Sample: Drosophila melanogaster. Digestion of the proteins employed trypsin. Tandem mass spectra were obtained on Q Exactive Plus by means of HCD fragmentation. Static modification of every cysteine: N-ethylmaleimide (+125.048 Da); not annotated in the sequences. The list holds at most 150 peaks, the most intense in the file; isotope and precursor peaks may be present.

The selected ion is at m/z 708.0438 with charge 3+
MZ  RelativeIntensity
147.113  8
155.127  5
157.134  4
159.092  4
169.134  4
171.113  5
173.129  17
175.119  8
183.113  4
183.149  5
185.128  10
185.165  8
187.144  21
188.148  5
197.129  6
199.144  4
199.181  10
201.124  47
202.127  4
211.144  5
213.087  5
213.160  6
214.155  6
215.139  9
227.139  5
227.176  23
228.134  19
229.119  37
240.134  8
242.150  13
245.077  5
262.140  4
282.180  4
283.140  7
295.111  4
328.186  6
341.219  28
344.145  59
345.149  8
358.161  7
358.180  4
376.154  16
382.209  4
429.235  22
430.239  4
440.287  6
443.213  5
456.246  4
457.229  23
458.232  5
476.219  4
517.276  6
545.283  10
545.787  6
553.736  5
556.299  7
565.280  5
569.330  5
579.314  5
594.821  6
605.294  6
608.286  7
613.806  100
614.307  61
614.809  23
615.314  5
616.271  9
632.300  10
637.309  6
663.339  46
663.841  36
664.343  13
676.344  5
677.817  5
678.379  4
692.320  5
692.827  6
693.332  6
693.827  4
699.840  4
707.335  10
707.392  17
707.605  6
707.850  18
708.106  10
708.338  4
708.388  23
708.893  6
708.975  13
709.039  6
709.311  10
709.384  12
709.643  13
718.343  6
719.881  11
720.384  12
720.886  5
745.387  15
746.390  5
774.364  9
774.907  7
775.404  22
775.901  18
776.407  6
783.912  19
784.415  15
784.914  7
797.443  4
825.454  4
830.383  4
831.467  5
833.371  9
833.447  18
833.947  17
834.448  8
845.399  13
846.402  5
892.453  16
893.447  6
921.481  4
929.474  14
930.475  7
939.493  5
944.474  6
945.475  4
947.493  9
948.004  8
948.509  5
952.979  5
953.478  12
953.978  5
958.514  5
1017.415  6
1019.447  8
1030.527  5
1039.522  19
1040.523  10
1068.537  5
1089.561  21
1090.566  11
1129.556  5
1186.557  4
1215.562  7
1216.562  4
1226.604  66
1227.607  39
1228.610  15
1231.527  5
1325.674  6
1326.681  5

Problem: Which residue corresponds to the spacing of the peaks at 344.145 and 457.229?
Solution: The match is leucine or isoleucine (L/I): gap 113.084, residue mass 113.084.

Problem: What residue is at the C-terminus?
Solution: R (arginine).

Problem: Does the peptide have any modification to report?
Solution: Nope.

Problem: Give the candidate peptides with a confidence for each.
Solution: VEDIVQIVPGQVAHNFSNR [near certain]

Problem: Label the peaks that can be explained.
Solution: 175.12 [y1], 637.31 [y5], 774.36 [y6], 845.40 [y7], 944.47 [y8], 1129.56 [y10], 565.28 [y10++], 1226.60 [y11], 613.81 [y11++], 1325.67 [y12], 663.34 [y12++], 719.88 [y13++], 783.91 [y14++], 833.45 [y15++], 947.49 [y17++], 229.12 [b2], 344.15 [b3], 457.23 [b4], 556.30 [b5], 797.44 [b7], 358.18 [y3-H2O], 605.29 [y11-NH3++], 774.91 [y14-H2O++], 775.40 [y14-NH3++], 201.12 [a2], 429.24 [a4], 169.13 [int(VP-CO)], 171.11 [int(VA)], 185.17 [int(IV-CO)], 197.13 [int(VP)], 213.16 [int(IV)], 214.16 [int(QI-CO)], 228.13 [int(VQ)], 242.15 [int(QI)], 245.08 [int(ED)], 283.14 [int(PGQ)], 328.19 [int(DIV)], 341.22 [int(IVQ)], 358.16 [int(EDI)], 382.21 [int(VPGQ)], 440.29 [int(VQIV)], 456.25 [int(DIVQ)], 202.13 [a2 iso1], 345.15 [b3 iso1], 430.24 [a4 iso1], 458.23 [b4 iso1], 614.31 [y11++ iso1], 614.81 [y11++ iso2], 615.31 [y11++ iso3], 663.84 [y12++ iso1], 664.34 [y12++ iso2], 720.38 [y13++ iso1], 720.89 [y13++ iso2], 775.90 [y14-NH3++ iso1], 776.41 [y14-NH3++ iso2], 784.42 [y14++ iso1], 784.91 [y14++ iso2], 833.95 [y15++ iso1], 834.45 [y15++ iso2], 846.40 [y7 iso1], 945.48 [y8 iso1], 1227.61 [y11 iso1], 1228.61 [y11 iso2], 1326.68 [y12 iso1]
Probably co-isolated: M(ox)KDKCFPDWDEICTK (3+), giving 147.11 [y1], 476.22 [y3], 718.34 [y5], 833.37 [y6], 1019.45 [y7], 1231.53 [y9]